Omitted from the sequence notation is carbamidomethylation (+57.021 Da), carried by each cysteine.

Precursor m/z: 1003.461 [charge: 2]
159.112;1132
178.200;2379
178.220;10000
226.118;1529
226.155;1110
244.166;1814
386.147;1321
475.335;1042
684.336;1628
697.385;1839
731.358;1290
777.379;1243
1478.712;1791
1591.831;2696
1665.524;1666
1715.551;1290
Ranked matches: {"PQCAASSFDCGKPQVEPK": "probable, 90%"}
PTMs: only the fixed ones
Chemical formula: C84H132N24O29S2
Calculated mass: 2004.9033 Da
Cleavages seen: 4 of 17
From protein: Plasminogen (PLG, P12545)
Observed mass: 2004.907 Da
Residues whose order the peaks leave open: P1-Q2, A4-K12, P13-E16, P17-K18
Ion assignments:
159.112;1132 unknown
178.200;2379 unknown
178.220;10000 unknown
226.118;1529 b(2)
226.155;1110 y(2)-18
244.166;1814 y(2)
386.147;1321 b(3)
475.335;1042 unknown
684.336;1628 unknown
697.385;1839 y(6)
731.358;1290 unknown
777.379;1243 unknown
1478.712;1791 unknown
1591.831;2696 unknown
1665.524;1666 unknown
1715.551;1290 unknown

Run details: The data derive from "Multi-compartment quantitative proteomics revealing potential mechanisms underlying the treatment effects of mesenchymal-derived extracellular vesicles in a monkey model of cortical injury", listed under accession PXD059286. This one is from Macaca mulatta. Conditions of this sample: material: depleted plasma; health: cortical injury of primary motor cortex; time: 14 days after injury (before second infusion). Digestion of the proteins employed trypsin. The peptide ions were fragmented by HCD; the mass spectrometer was Orbitrap Fusion Lumos.